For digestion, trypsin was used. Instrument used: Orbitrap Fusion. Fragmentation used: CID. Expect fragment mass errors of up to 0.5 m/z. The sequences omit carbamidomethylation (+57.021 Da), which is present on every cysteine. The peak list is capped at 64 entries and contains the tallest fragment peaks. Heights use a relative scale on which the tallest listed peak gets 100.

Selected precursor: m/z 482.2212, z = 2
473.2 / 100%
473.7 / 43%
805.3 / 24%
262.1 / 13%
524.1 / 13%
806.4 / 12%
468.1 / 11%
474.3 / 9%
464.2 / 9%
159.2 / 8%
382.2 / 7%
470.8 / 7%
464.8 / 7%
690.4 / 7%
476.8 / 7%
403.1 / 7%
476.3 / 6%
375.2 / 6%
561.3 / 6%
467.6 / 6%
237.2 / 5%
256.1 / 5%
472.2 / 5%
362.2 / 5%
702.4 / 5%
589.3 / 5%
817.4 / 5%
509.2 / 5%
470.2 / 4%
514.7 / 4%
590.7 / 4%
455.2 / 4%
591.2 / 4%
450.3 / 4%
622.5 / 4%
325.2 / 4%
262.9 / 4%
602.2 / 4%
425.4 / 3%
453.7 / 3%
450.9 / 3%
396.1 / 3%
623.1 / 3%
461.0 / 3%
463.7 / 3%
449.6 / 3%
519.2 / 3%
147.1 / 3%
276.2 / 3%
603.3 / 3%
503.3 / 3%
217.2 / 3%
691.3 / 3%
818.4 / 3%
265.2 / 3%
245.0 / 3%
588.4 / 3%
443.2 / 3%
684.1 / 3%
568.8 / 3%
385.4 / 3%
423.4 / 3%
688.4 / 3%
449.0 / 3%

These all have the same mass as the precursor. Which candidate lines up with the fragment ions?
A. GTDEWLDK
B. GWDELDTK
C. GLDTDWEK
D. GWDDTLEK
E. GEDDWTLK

Answer: A
A count of matched b and y ions gives 12 for A, 4 for B, 5 for C, 6 for D and 4 for E.

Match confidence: firm, 99%
Marked peaks: y1 = 147.1 | b3-H2O = 256.1 | y2 = 262.1 | y3 = 375.2 | b4 = 403.1 | parent-H2O++ = 473.2 | y4 = 561.3 | b5 = 589.3 | b6 = 702.4 | y6 = 805.3 | y6 iso1 = 806.4 | b7 = 817.4 | b7 iso1 = 818.4